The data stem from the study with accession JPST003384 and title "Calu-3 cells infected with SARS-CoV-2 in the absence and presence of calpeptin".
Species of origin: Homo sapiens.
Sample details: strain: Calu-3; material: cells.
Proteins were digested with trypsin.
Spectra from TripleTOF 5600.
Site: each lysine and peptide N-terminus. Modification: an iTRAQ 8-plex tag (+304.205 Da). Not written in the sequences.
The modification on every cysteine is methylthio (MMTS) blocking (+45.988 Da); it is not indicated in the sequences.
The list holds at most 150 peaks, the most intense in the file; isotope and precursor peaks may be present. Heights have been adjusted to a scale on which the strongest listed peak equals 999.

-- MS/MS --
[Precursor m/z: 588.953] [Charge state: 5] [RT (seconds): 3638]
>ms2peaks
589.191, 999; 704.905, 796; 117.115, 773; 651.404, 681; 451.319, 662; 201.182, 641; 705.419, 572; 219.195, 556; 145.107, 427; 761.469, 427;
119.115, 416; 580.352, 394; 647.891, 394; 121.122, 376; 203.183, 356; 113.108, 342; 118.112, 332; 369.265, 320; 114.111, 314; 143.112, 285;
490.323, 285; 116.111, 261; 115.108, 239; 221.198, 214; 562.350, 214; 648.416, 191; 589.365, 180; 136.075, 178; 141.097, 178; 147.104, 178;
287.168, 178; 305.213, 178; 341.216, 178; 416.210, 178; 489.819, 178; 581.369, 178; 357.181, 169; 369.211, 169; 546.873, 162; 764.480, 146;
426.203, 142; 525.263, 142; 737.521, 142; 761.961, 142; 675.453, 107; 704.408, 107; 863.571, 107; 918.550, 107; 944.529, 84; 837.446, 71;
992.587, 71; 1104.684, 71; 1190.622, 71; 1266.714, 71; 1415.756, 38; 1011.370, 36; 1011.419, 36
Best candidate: KLELSDNIISGGLEVLAEK [99%]
Calculated monoisotopic mass: 2939.7311 Da
Intensity explained: 53%
Cleavages seen: 12 of 18
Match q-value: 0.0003
From protein: Acidic leucine-rich nuclear phosphoprotein 32 family member E (ANP32E, Q9BTT0)
Position in protein: 68-86
Neutral mass: 2939.729 Da
Assignments: 113.108 = reporter ion, 114.111 = reporter ion, 115.108 = reporter ion, 116.111 = reporter ion, 117.115 = reporter ion, 118.112 = reporter ion, 119.115 = reporter ion, 121.122 = reporter ion, 305.213 = tag ion, 369.265 = b1++, 451.319 = y1, 490.323 = b3++, 546.873 = b4++, 562.350 = y2-H2O, 580.352 = y2, 581.369 = b5-H2O++, 647.891 = b6++, 651.404 = y3, 704.905 = b7++, 737.521 = b1, 761.469 = b8++, 764.480 = y4, 918.550 = b12++, 992.587 = y6